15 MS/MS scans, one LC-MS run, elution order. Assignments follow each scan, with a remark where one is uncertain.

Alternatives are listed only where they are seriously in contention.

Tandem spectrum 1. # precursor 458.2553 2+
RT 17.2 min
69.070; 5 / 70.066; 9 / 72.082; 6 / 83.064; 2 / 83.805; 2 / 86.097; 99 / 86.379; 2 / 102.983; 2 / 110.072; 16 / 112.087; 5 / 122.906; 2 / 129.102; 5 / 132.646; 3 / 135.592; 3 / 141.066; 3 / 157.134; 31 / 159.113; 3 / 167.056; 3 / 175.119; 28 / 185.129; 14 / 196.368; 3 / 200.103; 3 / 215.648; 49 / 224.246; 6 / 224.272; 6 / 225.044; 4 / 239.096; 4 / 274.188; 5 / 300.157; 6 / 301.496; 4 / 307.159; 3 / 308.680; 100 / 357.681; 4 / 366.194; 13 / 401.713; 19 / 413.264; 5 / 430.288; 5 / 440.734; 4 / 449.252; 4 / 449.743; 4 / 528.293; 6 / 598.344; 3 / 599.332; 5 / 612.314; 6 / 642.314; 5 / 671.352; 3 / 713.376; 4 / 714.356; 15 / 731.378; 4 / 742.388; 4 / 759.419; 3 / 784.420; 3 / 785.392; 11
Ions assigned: 175.12: y1, 274.19: y2, 430.29: y3, 308.68: y5^2+, 731.38: y6, 366.19: y6^2+, 401.71: y7^2+, 185.13: b2, 300.16: b3, 642.31: b6, 413.26: y3-17, 528.29: y4-17, 598.34: y5-18, 599.33: y5-17, 713.38: y6-18, 714.36: y6-17, 357.68: y6-17^2+, 785.39: y7-17, 157.13: a2, 449.25: precursor-18^2+, 449.74: precursor-17^2+, 72.08: imm. V, 86.10: imm. L/I, 112.09: imm. R-17
Best candidate: IADADRVR (prob. 90%)
Molecular formula: C37H66N14O13
Calculated mass: 914.4934 Da
From protein: 2,3,4,5-tetrahydropyridine-2,6-dicarboxylate N-succinyltransferase (dapD, A0ABY6I6J4)

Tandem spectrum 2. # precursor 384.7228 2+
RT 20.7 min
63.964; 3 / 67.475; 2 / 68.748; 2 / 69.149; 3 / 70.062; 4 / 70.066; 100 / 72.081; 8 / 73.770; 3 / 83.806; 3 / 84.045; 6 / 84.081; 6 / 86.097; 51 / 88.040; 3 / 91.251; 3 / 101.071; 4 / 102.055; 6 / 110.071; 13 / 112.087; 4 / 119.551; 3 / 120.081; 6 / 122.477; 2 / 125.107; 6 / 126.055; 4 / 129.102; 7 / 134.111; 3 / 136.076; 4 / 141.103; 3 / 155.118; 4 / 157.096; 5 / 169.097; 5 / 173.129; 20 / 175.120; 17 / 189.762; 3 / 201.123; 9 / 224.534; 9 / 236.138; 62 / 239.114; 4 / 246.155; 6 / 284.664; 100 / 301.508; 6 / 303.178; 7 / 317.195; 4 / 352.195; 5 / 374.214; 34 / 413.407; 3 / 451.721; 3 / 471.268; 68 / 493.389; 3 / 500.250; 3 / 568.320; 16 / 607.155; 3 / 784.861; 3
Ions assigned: 175.12: y1, 303.18: y3, 374.21: y4, 471.27: y5, 236.14: y5^2+, 568.32: y6, 284.66: y6^2+, 201.12: b2, 173.13: a2, 141.10: PA-28 internal, 169.10: PA internal, 70.07: imm. P, 86.10: imm. L/I, 112.09: imm. R-17
Best candidate: LSPPAAGR (prob. 80%)

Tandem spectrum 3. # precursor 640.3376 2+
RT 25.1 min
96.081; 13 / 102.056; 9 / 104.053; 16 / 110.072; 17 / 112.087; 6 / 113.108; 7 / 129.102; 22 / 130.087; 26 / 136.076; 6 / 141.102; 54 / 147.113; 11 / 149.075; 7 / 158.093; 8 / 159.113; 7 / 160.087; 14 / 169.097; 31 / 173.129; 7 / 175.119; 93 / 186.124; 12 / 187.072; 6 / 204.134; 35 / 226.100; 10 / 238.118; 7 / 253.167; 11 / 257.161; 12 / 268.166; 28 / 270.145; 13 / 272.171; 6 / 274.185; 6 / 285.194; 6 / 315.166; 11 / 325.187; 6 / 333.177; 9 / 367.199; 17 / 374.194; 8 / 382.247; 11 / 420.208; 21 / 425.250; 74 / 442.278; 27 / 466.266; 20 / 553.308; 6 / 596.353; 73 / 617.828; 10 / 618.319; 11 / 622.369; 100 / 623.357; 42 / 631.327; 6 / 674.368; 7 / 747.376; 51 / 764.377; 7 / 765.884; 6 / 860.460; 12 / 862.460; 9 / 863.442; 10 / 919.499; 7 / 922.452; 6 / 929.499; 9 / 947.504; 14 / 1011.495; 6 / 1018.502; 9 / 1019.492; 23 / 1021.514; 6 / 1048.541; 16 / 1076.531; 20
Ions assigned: nothing assigned
Best candidate: unidentified

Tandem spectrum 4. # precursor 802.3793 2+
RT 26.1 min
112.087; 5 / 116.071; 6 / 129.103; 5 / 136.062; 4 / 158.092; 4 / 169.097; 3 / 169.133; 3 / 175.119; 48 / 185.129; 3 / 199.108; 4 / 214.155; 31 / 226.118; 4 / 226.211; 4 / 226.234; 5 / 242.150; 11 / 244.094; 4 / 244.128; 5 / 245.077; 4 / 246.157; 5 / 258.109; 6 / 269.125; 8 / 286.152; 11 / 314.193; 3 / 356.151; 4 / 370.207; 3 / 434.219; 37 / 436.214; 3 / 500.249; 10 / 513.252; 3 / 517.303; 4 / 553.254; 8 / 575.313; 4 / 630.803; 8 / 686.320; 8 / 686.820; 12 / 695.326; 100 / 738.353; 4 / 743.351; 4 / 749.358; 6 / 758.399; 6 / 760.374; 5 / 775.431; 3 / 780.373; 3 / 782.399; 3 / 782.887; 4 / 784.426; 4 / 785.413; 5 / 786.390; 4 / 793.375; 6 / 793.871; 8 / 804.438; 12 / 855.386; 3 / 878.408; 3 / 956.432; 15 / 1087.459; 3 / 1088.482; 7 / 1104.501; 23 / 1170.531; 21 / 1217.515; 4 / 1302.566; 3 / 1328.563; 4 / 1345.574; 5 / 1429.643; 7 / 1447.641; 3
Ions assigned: nothing assigned
Best candidate: unidentified

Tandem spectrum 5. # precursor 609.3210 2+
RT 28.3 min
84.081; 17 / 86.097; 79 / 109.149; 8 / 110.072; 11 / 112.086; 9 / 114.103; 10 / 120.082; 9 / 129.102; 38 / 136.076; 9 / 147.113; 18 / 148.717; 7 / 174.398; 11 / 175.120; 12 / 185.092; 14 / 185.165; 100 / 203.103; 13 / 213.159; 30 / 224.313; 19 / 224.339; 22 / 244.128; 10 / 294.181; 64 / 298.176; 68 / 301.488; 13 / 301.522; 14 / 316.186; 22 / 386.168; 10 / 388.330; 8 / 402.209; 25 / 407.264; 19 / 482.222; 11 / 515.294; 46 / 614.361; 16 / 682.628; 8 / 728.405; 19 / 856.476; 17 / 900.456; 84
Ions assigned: nothing assigned
Best candidate: no peptide assigned

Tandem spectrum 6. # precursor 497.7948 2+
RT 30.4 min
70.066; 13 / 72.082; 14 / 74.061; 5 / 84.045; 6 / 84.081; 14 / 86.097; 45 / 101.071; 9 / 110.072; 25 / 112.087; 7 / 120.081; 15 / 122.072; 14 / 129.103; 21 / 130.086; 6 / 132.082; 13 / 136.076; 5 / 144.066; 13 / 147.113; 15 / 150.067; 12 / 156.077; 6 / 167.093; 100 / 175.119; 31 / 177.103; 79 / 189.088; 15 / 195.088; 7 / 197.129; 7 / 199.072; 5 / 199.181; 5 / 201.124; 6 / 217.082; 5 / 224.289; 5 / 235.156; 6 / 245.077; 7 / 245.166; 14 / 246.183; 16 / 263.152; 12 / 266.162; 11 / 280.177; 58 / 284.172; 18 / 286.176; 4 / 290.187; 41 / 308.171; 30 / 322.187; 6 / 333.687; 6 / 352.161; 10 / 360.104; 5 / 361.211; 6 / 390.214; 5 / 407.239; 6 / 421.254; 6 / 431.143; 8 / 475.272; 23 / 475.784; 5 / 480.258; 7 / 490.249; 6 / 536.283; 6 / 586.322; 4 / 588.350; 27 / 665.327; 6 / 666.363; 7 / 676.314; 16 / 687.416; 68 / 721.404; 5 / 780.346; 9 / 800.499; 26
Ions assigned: nothing assigned
Best candidate: no peptide assigned

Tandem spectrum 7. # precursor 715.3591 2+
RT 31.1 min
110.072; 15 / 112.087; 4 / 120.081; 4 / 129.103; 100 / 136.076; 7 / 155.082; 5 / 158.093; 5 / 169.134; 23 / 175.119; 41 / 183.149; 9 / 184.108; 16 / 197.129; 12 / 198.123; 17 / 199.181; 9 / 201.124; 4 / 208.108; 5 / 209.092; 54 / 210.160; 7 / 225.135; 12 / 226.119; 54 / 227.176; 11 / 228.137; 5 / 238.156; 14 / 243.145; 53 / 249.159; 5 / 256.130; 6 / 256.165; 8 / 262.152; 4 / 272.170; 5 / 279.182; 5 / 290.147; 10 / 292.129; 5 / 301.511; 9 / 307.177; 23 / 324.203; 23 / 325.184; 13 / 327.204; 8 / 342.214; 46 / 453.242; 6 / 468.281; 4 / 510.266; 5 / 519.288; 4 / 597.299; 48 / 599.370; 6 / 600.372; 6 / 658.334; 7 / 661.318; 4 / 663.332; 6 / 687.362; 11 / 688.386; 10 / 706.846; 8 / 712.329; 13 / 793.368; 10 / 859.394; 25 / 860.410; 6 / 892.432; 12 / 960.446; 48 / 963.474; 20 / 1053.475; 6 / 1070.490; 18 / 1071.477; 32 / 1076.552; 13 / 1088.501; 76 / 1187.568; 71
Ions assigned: 175.12: y1, 262.15: y2, 1187.57: y10, 658.33: y11^2+, 243.15: b2, 158.09: y1-17, 225.14: b2-18, 226.12: b2-17, 706.85: precursor-17^2+, 112.09: imm. R-17, 120.08: imm. F
Best candidate: NKIQTFDSSFSR (prob. 40%)

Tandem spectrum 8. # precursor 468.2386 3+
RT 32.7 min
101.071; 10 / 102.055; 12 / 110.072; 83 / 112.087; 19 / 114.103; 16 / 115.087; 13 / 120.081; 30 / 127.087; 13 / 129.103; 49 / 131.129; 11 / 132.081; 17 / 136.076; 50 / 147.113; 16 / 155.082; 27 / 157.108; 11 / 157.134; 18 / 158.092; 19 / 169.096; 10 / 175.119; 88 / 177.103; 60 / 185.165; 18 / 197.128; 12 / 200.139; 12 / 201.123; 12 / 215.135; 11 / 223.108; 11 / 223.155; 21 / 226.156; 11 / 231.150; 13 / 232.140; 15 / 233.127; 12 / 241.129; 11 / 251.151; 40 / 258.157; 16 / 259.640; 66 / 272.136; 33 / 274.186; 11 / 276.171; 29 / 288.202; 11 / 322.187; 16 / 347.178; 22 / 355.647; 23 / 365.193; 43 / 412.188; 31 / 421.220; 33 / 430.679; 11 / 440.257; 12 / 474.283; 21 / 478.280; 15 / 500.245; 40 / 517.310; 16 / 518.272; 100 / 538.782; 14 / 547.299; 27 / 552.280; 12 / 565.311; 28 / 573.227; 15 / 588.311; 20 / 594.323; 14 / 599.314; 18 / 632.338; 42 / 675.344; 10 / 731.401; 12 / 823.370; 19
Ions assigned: nothing assigned
Best candidate: no confident match

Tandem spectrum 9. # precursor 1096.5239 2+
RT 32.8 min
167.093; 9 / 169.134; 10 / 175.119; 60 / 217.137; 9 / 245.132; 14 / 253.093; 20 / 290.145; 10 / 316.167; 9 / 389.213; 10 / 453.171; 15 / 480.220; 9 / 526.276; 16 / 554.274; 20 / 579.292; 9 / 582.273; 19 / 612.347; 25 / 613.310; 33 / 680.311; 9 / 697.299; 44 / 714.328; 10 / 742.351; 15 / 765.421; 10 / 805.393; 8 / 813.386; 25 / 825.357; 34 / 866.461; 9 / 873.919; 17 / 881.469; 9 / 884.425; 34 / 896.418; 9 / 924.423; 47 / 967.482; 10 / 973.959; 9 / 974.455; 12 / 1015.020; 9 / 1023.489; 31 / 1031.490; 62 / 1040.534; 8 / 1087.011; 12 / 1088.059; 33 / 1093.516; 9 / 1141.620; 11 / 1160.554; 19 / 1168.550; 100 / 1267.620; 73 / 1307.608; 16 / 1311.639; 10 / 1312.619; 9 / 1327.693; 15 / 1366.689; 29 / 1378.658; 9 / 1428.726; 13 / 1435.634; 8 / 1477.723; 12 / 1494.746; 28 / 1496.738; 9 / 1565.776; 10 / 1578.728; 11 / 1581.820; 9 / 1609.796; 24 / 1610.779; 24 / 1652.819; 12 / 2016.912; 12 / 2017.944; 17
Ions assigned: nothing assigned
Best candidate: unassigned

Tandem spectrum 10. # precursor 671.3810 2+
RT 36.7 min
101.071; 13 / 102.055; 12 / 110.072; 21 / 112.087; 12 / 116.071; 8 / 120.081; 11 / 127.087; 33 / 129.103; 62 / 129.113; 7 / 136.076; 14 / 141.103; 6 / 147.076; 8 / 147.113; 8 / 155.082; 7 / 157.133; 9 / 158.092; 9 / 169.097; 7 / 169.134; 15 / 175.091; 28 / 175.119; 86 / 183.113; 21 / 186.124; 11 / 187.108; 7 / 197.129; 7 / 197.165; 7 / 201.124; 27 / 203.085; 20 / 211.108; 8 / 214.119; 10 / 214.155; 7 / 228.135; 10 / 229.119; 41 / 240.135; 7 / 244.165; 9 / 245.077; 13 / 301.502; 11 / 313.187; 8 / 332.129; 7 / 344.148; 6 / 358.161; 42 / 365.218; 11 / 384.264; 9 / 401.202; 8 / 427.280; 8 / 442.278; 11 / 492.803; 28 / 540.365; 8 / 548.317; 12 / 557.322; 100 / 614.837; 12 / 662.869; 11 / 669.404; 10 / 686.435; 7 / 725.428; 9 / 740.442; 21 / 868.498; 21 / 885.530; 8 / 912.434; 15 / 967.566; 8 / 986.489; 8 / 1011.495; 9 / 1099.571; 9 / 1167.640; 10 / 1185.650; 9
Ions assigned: nothing assigned
Best candidate: no peptide assigned

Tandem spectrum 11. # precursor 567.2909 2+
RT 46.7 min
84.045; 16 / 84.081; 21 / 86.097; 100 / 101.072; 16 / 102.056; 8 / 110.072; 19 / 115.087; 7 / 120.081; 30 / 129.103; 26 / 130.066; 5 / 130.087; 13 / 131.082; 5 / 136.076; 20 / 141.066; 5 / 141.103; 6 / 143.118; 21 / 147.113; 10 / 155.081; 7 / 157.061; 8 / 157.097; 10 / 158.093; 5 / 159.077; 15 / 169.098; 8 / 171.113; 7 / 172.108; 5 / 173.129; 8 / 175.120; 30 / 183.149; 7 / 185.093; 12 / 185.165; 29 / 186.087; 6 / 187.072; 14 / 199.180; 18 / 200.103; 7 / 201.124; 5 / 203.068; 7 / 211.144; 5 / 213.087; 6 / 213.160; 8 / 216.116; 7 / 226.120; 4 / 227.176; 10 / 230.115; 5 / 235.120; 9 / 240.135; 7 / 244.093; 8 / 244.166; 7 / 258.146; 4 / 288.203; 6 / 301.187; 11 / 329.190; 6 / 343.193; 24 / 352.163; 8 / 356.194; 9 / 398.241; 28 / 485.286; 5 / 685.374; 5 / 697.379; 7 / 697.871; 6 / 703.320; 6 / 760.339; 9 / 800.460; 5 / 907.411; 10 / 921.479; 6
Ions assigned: 175.12: y1, 703.32: y6, 352.16: y6^2+, 760.34: y7, 907.41: y8, 227.18: b2, 158.09: y1-17, 199.18: a2, 84.05: imm. Q-17, 86.10: imm. L/I, 101.07: imm. Q, 120.08: imm. F
Best candidate: LLFGPDQMGR (prob. 40%)

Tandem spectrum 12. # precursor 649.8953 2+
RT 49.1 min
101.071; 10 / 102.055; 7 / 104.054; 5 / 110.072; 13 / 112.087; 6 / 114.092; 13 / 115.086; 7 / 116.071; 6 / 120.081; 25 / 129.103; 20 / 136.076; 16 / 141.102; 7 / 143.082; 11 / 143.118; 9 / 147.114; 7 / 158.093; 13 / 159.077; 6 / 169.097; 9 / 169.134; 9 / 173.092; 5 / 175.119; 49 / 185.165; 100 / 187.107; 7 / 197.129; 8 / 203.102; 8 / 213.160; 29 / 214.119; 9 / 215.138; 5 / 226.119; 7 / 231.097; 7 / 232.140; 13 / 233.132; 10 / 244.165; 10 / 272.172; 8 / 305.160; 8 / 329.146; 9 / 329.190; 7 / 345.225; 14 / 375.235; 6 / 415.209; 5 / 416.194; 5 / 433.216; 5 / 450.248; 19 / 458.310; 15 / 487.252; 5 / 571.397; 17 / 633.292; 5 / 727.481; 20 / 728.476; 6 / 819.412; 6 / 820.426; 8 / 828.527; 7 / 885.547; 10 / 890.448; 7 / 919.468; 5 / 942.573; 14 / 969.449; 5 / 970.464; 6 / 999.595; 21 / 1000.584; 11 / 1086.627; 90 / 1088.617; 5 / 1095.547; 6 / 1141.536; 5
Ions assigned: nothing assigned
Best candidate: none found

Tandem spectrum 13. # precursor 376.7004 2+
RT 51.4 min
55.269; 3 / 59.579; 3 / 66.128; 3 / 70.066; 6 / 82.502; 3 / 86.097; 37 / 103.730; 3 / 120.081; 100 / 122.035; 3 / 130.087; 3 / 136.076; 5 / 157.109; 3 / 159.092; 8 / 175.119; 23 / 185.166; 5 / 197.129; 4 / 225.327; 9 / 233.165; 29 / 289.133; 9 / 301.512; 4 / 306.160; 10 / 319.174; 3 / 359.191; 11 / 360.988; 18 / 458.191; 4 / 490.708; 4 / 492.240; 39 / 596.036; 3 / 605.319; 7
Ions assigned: nothing assigned
Best candidate: no confident match

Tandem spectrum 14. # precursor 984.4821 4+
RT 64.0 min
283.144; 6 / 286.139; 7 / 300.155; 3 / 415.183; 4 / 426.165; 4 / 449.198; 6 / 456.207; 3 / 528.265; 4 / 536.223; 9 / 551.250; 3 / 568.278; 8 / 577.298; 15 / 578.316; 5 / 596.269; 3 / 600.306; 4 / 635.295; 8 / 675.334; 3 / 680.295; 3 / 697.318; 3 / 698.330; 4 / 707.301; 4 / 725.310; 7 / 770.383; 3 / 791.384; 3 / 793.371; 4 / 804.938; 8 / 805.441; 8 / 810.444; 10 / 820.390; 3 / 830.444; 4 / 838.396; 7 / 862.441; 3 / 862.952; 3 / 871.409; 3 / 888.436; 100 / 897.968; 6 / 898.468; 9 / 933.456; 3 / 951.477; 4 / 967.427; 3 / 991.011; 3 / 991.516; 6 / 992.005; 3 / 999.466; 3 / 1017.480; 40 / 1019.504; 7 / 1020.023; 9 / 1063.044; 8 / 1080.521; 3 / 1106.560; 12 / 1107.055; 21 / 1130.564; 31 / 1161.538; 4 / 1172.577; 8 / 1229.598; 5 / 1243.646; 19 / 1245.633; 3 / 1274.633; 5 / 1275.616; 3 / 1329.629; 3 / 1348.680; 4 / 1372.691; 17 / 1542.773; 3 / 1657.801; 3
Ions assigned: nothing assigned
Best candidate: not identified

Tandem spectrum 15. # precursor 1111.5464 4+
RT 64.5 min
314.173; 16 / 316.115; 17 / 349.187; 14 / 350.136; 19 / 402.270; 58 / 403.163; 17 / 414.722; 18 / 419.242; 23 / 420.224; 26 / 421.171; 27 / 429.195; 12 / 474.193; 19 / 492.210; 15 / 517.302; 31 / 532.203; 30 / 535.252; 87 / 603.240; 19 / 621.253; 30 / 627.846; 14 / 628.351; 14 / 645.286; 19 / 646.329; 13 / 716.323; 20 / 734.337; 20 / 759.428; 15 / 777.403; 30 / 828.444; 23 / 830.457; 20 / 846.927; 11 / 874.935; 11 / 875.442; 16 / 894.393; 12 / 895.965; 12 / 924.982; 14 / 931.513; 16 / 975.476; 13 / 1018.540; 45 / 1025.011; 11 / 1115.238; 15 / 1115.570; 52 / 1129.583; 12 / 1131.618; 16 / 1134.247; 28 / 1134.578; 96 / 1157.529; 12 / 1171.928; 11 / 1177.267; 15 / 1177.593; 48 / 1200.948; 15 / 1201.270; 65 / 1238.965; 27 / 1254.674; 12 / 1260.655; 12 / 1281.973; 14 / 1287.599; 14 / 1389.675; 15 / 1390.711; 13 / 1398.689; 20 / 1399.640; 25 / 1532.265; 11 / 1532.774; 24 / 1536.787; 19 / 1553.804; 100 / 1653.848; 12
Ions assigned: nothing assigned
Best candidate: no peptide assigned
Several fragments fit a peptide of similar m/z: YGKADPFDFVFHGGSGSTAEEISTALENGVVK [z=3] - 349.19: b3, 402.27: y4, 420.22: b4, 535.25: b5, 894.39: b8, 1287.60: b11

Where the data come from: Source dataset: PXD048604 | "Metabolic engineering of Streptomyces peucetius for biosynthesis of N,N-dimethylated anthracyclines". The sample is from Streptomyces peucetius subsp. caesius. The protease here was trypsin. Data were collected with HCD fragmentation on Q Exactive HF.